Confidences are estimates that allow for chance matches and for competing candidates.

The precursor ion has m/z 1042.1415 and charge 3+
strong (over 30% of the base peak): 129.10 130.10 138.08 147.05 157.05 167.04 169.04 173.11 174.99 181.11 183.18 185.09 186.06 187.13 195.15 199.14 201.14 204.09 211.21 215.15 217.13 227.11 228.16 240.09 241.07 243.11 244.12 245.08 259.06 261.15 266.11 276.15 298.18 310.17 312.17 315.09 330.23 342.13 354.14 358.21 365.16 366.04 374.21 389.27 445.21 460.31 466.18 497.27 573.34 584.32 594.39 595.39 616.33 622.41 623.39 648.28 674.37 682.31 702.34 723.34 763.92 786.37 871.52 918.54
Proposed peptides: unassigned
Observed mass: 3123.403 Da

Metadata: Source organism: Mus musculus. The peptides were measured on Orbitrap Fusion Lumos. Fragment tolerance: 0.5 m/z.